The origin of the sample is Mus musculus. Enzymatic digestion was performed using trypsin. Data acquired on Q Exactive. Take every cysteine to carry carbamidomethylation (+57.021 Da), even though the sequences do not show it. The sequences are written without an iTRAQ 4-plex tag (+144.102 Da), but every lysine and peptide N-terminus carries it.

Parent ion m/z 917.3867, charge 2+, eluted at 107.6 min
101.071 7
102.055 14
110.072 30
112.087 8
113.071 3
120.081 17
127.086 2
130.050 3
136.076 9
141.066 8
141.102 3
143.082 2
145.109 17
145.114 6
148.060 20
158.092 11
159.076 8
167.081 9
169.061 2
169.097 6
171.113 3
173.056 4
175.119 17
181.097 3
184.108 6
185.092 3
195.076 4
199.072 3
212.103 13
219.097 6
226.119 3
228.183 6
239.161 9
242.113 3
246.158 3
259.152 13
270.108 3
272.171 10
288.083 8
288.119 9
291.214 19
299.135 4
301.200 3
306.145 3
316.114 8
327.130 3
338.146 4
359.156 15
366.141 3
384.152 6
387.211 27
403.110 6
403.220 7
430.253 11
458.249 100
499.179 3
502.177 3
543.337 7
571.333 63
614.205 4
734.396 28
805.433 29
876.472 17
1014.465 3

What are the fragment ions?
101.071 [immonium Q], 102.055 [immonium E], 130.050 [y1-18], 136.076 [immonium Y], 143.082 [AA internal], 145.109 [intact tag], 148.060 [y1], 171.113 [AV internal], 173.056 [DG internal], 219.097 [y2], 259.152 [b1], 288.083 [DDG internal], 288.119 [y3-98], 306.145 [YAA internal], 359.156 [y4-98], 387.211 [b2], 403.110 [DDGD internal], 430.253 [a3], 458.249 [b3], 543.337 [a4], 571.333 [b4], 734.396 [b5], 805.433 [b6], 876.472 [b7]

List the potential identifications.
NQAIYAAVDDGDAS(+79.97)AE
Assignment confidence: 0.99

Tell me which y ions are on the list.
y1 and y2.

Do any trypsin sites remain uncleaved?
The peptide contains none.

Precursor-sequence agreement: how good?
Error +0.1 ppm vs. calculated m/z 917.3867.

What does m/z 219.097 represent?
The ion observed at m/z 219.097 is y2. It represents the last 2 residues (AE), charge 1+.